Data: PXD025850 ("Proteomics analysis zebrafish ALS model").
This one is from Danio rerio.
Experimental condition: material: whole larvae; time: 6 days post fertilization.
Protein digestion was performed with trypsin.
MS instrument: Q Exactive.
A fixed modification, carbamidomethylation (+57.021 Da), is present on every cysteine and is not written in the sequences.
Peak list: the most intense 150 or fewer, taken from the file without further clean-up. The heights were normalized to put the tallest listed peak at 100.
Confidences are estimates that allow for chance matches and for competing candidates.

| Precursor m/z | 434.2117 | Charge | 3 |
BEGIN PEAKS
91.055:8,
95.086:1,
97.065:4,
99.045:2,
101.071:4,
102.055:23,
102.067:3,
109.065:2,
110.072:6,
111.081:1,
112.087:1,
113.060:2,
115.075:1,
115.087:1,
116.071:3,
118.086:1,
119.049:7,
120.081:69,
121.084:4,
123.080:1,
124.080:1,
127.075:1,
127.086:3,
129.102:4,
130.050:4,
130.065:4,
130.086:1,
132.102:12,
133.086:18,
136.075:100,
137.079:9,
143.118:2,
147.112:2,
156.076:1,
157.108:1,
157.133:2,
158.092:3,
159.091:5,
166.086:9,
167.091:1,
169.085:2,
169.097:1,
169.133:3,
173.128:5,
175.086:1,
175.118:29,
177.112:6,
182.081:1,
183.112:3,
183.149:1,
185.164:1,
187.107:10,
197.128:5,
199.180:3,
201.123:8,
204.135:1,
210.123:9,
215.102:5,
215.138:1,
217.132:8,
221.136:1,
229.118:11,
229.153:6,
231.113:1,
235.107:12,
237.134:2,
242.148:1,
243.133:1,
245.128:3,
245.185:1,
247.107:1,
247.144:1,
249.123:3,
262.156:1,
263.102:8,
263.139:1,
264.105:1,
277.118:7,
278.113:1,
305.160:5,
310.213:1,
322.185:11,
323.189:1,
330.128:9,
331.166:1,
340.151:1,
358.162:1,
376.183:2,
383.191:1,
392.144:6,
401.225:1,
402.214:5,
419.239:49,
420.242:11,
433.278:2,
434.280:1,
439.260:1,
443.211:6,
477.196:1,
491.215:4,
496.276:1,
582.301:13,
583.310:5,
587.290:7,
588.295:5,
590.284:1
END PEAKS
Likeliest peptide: IDVDFEYPFR (99%)
PTMs: none | Calculated mass: 1299.6136 Da | Mass error: -0.2 ppm | From protein: Synaptophysin (sypa, B0S5B9) | Precursor neutral mass: 1299.613 Da | Stretches of unproven order: I1-D2, V3-D4
Fragment assignments: 175.12 [y1] | 322.19 [y2] | 419.24 [y3] | 210.12 [y3^2] | 582.30 [y4] | 229.12 [b2] | 443.21 [b4] | 590.28 [b5] | 157.11 [y1-H2O] | 158.09 [y1-NH3] | 305.16 [y2-NH3] | 401.23 [y3-H2O] | 402.21 [y3-NH3] | 201.12 [a2] | 187.11 [internal-DV-CO] | 215.10 [internal-DV] | 217.13 [internal-PF-CO] | 235.11 [internal-DF-CO] | 245.13 [internal-PF] | 249.12 [internal-FE-CO] | 263.10 [internal-DF] | 277.12 [internal-FE] | 330.13 [internal-DVD] | 392.14 [internal-DFE] | 477.20 [internal-DVDF] | 491.22 [internal-VDFE] | 102.06 [immonium E] | 112.09 [immonium R-NH3] | 120.08 [immonium F] | 136.08 [immonium Y] | 121.08 [immonium F 13C] | 137.08 [immonium Y 13C] | 264.11 [internal-DF 13C] | 323.19 [y2 13C] | 420.24 [y3 13C]